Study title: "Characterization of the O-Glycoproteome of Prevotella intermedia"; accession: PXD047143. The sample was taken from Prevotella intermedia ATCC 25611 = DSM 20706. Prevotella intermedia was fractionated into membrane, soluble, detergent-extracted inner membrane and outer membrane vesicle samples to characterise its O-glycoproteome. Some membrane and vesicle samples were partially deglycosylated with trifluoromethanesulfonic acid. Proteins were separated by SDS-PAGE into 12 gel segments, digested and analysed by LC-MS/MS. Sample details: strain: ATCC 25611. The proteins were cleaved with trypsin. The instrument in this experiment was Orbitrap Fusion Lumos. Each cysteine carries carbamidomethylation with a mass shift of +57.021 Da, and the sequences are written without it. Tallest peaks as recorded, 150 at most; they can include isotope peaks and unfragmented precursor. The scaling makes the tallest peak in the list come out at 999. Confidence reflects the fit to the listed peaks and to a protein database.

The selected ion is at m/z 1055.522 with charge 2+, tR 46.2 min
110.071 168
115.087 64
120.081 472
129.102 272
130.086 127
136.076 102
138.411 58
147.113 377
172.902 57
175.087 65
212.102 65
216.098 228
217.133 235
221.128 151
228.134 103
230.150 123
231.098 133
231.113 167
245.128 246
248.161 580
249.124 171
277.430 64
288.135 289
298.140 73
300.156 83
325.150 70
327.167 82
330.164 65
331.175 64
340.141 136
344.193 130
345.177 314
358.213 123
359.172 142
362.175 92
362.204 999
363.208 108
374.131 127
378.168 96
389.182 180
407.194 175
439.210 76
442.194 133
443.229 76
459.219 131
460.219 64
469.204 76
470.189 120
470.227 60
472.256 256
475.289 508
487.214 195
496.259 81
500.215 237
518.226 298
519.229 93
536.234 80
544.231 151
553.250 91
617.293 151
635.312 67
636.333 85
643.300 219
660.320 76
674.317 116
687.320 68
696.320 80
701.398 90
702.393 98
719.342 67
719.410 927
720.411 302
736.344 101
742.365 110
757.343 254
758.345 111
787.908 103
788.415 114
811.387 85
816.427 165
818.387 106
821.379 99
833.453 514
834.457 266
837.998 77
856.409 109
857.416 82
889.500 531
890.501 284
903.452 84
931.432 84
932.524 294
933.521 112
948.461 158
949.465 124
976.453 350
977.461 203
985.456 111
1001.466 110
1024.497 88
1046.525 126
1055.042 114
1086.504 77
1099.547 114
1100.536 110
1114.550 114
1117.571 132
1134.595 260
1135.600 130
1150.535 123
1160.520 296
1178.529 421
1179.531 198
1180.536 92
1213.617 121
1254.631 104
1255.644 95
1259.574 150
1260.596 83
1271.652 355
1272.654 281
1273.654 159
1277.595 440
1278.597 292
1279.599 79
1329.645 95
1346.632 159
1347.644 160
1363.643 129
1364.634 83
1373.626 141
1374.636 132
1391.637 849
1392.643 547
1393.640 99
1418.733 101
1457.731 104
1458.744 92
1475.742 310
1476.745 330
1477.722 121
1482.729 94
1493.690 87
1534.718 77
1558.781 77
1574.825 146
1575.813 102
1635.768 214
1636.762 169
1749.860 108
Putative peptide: GTFTEVGFHW(+15.99)VNPFINTK
Match probability: 90%
Runners-up: none
PTMs: oxidation on W10
Formula: C100H140N24O27
Theoretical neutral mass: 2109.0320 Da
Bonds covered: 13 of 17
Observed mass: 2109.029 Da
Ion assignments:
y3	362.204
y6	719.410
b12	1391.637
y2	248.161
b12 13C	1392.643
y7	833.453
y4	475.289
imm F	120.081
b11	1277.595
b10	1178.529
y1	147.113
y10	1271.652
b9	976.453
y12 13C	1476.745
y3-NH3	345.177
y12	1475.742
y6 13C	720.411
b5-H2O	518.226
b10-H2O	1160.520
y8	932.524
b11 13C	1278.597
b3-H2O	288.135
y10 13C	1272.654
y1-H2O	129.102
y7 13C	834.457
y9	1134.595
int. NPFI	472.256
int. PF	245.128
int. PF-CO	217.133
int. NT	216.098
b14	1635.768
b9 13C	977.461
b10 13C	1179.531
b4-H2O	389.182
b4	407.194
int. TF	249.124
b14 13C	1636.762
imm H	110.071
int. TF-H2O	231.113
y7-NH3	816.427
y10 13C2	1273.654
a9	948.461
int. GFHW(+15.99)	544.231
b6-H2O	617.293
int. TF-CO	221.128
b11-H2O	1259.574
y13	1574.825
int. NPF	359.172
b12-H2O	1373.626
int. HW(+15.99)	340.141
int. TE	231.098
b12-H2O 13C	1374.636
y9-NH3	1117.571
y3-H2O	344.193
y9 13C	1135.600
a12	1363.643
y1-NH3	130.086
parent-H2O++	1046.525
a9 13C	949.465
y2-H2O	230.150
int. PFI	358.213
a10	1150.535
b7-H2O	674.317
y13++ 13C	788.415
y8 13C	933.521
y3 13C	363.208
b14++	818.387
y12-H2O	1457.731
y10-NH3	1254.631
y13++	787.908
int. IN	228.134
b13-NH3++	736.344
y11	1418.733
b8-H2O	821.379
b12 13C2	1393.640
int. FTE	378.168
y10-NH3 13C	1255.644
b5-H2O 13C	519.229
y12-H2O 13C	1458.744
b10 13C2	1180.536
int. HW(+15.99)VN	553.250
y6-H2O	701.398
y10++	636.333
b12++	696.320
b5	536.234
b11 13C2	1279.599
int. HW(+15.99)V	439.210
b12-H2O++	687.320
b6	635.312
int. TEV	330.164
int. NP	212.102